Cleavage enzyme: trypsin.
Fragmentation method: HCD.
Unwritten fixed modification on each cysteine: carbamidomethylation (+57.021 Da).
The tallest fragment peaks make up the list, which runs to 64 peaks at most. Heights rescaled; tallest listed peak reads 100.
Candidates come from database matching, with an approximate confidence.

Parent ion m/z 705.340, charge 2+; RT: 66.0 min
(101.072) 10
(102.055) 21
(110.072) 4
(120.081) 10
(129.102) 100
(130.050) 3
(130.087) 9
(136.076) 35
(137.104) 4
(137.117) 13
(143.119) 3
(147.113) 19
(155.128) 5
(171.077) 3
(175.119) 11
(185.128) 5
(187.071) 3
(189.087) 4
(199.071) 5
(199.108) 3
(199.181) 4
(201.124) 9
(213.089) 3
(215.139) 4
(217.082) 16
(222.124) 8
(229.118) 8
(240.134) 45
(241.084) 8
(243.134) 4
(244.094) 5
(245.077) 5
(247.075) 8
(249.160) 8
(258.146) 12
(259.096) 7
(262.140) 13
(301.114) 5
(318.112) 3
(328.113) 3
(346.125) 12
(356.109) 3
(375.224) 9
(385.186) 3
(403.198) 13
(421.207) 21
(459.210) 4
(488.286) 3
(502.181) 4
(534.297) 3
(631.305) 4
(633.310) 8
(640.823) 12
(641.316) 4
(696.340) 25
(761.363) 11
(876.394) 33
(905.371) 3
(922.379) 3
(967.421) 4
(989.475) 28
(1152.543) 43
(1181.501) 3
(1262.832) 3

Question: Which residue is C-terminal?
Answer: K, lysine.

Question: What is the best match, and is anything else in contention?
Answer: EKYIDQEELN[Deamidated]K
Match probability: 0.99

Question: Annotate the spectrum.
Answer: 129.102: y(1)-H2O; 240.134: b(2)-H2O; 1152.543: y(9); 136.076: Imm-Y; 876.394: y(7); 989.475: y(8); 696.340: p-H2O 2+; 102.055: a(1); 421.207: b(3); 147.113: y(1); 403.198: b(3)-H2O; 262.140: y(2); 258.146: b(2); 640.823: y(10) 2+; 761.363: y(6); 101.072: Imm-Q; 375.224: y(3); 201.124: int. ID-CO; 130.087: y(1)-NH3; 633.310: y(5); 229.118: int. ID; 244.094: int. DQ; 243.134: int. EL; 502.181: int. DQEE; 215.139: int. EL-CO; 631.305: b(5)-H2O; 534.297: b(4)

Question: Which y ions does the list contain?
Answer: y1, y2, y3, y5, y6, y7, y8, y9 and y10.

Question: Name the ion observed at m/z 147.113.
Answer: The ion at m/z 147.113 is y(1), corresponding to the last residue (K), charge 1+.